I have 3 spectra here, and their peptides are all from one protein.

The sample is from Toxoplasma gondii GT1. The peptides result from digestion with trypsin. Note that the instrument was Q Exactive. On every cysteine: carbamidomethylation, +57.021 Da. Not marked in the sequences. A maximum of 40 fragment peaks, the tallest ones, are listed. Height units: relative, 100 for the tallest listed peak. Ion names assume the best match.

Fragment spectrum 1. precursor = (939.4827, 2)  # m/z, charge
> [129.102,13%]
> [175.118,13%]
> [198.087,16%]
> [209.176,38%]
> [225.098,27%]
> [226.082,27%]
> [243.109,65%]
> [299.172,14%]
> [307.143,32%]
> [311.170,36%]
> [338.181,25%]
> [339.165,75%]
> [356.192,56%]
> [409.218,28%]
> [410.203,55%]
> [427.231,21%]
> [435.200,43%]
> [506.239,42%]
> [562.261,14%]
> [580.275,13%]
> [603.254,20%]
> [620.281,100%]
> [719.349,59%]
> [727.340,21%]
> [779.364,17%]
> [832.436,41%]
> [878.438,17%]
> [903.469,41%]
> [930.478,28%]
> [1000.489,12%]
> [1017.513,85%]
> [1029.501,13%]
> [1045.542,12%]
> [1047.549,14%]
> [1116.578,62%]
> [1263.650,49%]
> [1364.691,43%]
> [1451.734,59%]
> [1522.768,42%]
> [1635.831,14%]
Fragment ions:
307.143  y_2
435.200  y_4
506.239  y_5
620.281  y_6
719.349  y_7
832.436  y_8
903.469  y_9
1017.513  y_10
1116.578  y_11
1263.650  y_12
1364.691  y_13
1451.734  y_14
1522.768  y_15
1635.831  y_16
243.109  b_2
356.192  b_3
427.231  b_4
129.102  y_1-H2O
603.254  y_6-NH3
1000.489  y_10-NH3
225.098  b_2-H2O
226.082  b_2-NH3
338.181  b_3-H2O
339.165  b_3-NH3
409.218  b_4-H2O
410.203  b_4-NH3
1029.501  b_10-NH3
930.478  parent-H2O 2+
299.172  int. NLA
Candidates, best first: {"QNLASTFVNALVNAGACK": "very strong, 99%"}

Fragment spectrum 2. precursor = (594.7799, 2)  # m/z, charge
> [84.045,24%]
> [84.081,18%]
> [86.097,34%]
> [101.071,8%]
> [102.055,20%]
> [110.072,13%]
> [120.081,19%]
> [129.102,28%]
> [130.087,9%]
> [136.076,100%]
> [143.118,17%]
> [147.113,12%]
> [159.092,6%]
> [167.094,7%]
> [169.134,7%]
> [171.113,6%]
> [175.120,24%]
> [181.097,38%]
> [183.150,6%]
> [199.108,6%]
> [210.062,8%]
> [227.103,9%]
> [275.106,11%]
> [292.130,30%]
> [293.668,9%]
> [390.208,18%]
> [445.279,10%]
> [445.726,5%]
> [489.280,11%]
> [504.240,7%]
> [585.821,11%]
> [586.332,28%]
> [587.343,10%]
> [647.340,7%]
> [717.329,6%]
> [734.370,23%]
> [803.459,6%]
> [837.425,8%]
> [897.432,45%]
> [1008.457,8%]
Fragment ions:
147.113  y_1
445.279  y_4
647.340  y_6
734.370  y_7
897.432  y_8
292.130  b_2
129.102  y_1-H2O
130.087  y_1-NH3
1008.457  y_9-NH3
504.240  y_9-H2O 2+
275.106  b_2-NH3
84.045  immonium Q-NH3
84.081  immonium K-NH3
86.097  immonium L/I
101.071  immonium Q
136.076  immonium Y
Candidates, best first: {"YQYSSDANIK": "very strong, 99%"}

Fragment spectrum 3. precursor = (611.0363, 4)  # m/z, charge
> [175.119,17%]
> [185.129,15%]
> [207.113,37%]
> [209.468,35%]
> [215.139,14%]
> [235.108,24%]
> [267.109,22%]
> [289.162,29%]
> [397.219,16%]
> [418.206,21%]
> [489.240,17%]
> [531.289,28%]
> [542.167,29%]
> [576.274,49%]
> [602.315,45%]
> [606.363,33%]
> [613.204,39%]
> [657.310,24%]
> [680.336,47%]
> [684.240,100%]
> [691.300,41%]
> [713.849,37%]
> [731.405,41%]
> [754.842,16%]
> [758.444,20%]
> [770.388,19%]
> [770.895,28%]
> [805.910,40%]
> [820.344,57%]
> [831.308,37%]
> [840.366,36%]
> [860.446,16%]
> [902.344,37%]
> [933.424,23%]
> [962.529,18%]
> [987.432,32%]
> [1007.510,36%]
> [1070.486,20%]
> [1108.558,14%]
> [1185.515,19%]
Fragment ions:
175.119  y_1
289.162  y_3
418.206  y_4
489.240  y_5
576.274  y_6
691.300  y_7
820.344  y_8
933.424  y_9
1070.486  y_10
1185.515  y_11
657.310  y_12 2+
713.849  y_13 2+
770.388  y_14 2+
805.910  y_15 2+
267.109  b_2
542.167  b_4
613.204  b_5
684.240  b_6
831.308  b_7
902.344  b_8
185.129  int. AL
770.895  y_14 2+ iso1
Candidates, best first: {"HECDAAFALLKDHLEDSAEGGR": "very strong, 99%"}

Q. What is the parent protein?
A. Proteasome 26S regulatory subunit (TGGT1_313410, S7W860).

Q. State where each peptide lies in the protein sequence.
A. QNLASTFVNALVNAGACK (431-448), YQYSSDANIK (493-502), HECDAAFALLKDHLEDSAEGGR (518-539).

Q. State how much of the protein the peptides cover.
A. In residues: 50 of 1091, or 5%.